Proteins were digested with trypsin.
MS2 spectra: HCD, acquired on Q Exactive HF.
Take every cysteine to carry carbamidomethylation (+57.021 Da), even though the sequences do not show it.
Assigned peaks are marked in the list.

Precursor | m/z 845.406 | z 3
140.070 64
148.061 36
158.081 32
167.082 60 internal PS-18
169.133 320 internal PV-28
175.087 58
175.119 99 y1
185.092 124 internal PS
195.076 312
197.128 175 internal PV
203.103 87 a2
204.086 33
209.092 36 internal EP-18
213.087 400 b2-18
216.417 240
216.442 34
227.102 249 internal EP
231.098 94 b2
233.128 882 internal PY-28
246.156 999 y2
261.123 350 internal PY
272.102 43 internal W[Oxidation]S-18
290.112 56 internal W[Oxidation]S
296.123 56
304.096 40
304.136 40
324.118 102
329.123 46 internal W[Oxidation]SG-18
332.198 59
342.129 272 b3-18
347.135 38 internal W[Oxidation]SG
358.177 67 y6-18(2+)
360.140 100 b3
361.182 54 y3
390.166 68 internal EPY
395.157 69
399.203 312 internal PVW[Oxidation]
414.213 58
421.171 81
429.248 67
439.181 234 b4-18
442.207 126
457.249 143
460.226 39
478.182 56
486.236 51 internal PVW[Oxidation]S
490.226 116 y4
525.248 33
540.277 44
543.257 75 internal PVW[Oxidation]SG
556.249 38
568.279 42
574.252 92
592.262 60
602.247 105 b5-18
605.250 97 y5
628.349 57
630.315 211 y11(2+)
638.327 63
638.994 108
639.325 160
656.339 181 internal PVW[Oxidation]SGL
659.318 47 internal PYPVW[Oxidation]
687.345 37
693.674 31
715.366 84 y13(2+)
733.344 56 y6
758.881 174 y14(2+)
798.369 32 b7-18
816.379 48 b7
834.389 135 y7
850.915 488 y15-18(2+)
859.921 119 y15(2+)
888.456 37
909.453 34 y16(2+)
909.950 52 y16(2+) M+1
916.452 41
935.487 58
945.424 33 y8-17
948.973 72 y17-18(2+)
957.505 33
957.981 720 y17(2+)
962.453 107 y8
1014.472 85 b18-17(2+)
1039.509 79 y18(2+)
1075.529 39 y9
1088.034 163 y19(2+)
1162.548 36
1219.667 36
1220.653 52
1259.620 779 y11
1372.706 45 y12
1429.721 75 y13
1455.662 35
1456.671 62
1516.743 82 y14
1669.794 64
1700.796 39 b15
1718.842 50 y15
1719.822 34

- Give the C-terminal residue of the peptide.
  Arginine, symbol R.

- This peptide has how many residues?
  Residues: 22.

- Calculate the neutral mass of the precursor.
  It is 2533.196 Da, since (m/z − 1.00728) × 3 gives that value.

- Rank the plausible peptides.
  ETEPYPVW[Oxidation]SGLPSLQTKDEDAR, 0.90

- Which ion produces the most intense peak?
  m/z 246.156 corresponds to y2, i.e. the last 2 residues (AR), charge 1+.

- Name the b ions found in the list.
  b2, b3, b7 and b15.

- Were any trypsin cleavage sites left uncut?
  Missed cleavages: 1; C-terminal to K17.